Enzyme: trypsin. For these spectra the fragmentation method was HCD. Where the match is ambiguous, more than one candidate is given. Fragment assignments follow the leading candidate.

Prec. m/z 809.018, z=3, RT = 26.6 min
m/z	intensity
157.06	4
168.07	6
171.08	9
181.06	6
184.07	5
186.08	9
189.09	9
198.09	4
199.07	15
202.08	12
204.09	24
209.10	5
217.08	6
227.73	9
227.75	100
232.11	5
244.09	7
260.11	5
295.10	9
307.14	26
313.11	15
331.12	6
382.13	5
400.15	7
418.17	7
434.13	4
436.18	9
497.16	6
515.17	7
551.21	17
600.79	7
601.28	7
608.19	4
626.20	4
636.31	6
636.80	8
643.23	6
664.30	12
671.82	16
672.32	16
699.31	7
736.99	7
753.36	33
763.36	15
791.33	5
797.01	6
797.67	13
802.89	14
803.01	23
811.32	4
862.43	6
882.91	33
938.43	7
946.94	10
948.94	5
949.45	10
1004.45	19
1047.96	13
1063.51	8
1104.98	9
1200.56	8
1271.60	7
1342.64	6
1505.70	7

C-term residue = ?
The residue is lysine (K).

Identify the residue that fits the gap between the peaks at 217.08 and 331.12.
gap=114.04; residue=asparagine (N); residue mass=114.04

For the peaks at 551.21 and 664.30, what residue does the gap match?
Taking the difference yields 113.09, in agreement with leucine or isoleucine (L/I), residue mass 113.08.

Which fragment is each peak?
internal SN-H2O at 184.07, a2 at 189.09, b2-H2O at 199.07, internal SN at 202.08, internal AH at 209.10, b2 at 217.08, internal C[Carbamidomethyl]V-CO at 232.11, internal N[Deamidated]Q at 244.09, internal C[Carbamidomethyl]V at 260.11, y2 at 307.14, b3-H2O at 313.11, b3 at 331.12, b4-H2O at 400.15, y3-H2O at 418.17, y3 at 436.18, b5-H2O at 515.17, y4 at 551.21, y10++ at 600.79, y10++ iso1 at 601.28, y11++ at 636.31, y11++ iso1 at 636.80, b6-H2O at 643.23, y5 at 664.30, y12++ at 671.82, y12++ iso1 at 672.32, y19+++ at 736.99, y13++ at 753.36, y6 at 763.36, y14++ at 802.89, p-H2O+++ at 803.01, y7 at 862.43, y15++ at 882.91, y16-NH3++ at 938.43, y16++ at 946.94, y8 at 949.45, y17++ at 1004.45, y18++ at 1047.96, y9 at 1063.51, y19++ at 1104.98, y10 at 1200.56, y11 at 1271.60, y12 at 1342.64, y13 at 1505.70

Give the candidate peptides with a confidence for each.
ESNSN[Deamidated]QC[Carbamidomethyl]VYAAHNSVVIDEC[Carbamidomethyl]K
Probability: 98%
Next best: none found